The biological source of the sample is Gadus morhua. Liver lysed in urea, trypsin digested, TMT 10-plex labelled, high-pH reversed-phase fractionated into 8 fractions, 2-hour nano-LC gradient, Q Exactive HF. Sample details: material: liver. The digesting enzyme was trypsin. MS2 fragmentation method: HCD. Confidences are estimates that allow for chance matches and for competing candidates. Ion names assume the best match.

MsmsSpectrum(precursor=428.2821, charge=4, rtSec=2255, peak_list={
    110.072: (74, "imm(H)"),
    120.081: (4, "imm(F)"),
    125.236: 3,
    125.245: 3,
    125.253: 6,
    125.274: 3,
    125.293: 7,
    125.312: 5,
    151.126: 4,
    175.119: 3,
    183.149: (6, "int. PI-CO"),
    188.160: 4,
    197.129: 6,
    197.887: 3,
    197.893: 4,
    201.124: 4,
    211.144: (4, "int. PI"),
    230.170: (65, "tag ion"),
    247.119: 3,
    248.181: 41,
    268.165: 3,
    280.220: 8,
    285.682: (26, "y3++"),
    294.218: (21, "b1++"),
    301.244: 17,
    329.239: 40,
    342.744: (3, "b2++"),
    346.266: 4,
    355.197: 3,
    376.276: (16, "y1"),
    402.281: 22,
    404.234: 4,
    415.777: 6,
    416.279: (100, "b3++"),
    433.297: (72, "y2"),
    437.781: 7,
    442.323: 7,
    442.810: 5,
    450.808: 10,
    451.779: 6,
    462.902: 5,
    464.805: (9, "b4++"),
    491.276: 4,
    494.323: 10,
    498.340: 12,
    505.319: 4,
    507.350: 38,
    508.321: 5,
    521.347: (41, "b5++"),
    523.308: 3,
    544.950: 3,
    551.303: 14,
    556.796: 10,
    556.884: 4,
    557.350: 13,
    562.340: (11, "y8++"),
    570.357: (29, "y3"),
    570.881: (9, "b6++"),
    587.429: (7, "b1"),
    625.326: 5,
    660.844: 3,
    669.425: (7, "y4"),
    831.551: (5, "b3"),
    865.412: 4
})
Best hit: [TMT6plex]-K[TMT6plex]PFPIVHGK[TMT6plex]
P(correct): 0.99
Runners-up: n/a
Modifications: a TMT 6/10/11-plex tag on the N-terminus, a TMT 6/10/11-plex tag on K1 and a TMT 6/10/11-plex tag on K9; Theoretical neutral mass: 1709.0961 Da; Bond coverage: 8 of 8; From protein: Ubiquitin carboxyl-terminal hydrolase (A0A8C4ZUP3); Taxon: Gadus morhua; Neutral mass: 1709.099 Da; Order not shown by the fragments: none